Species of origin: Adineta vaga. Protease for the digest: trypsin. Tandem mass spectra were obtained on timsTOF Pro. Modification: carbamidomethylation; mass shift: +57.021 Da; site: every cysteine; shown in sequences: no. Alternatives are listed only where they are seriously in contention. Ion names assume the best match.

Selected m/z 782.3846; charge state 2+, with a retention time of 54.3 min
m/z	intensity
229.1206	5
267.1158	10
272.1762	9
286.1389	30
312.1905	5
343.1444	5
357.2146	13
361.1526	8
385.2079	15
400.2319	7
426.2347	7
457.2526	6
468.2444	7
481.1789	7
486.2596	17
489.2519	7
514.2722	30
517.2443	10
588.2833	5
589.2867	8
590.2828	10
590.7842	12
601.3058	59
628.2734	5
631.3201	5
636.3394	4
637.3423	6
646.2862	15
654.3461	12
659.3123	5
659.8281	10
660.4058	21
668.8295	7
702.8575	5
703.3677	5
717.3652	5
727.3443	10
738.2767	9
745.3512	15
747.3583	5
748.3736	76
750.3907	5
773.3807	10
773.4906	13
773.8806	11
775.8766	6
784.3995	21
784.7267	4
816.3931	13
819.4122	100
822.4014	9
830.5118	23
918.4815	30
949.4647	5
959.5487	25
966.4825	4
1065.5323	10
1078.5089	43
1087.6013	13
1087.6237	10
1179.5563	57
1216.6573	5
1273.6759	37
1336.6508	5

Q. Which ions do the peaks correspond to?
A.
272.1762 y2 +PR
400.2319 y3 +Q
457.2526 y4 +G
514.2722 y5 +G
601.3058 y6 +S
748.3736 y7 +F
819.4122 y8 +A
918.4815 y9 +V
1078.5089 y10 +C
1179.5563 y11 +T
590.2828 y11++
229.1206 b2 +DI
286.1389 b3 +G
385.2079 b4 +V
486.2596 b5 +T
646.2862 b6 +C
745.3512 b7 +V
816.3931 b8 +A
468.2444 b5-H2O
628.2734 b6-H2O
727.3443 b7-H2O
357.2146 a4
717.3652 a7
773.3807 parent-H2O++
343.1444 int VTC-H2O
361.1526 int VTC
590.7842 y11++ 13C
773.8806 parent-H2O++ 13C

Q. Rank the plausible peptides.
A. DIGVTCVAFSGGQPR
P(correct): 0.99

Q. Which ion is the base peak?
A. You are looking at y8 at m/z 819.4122, which corresponds to the last 8 residues (AFSGGQPR), charge 1+.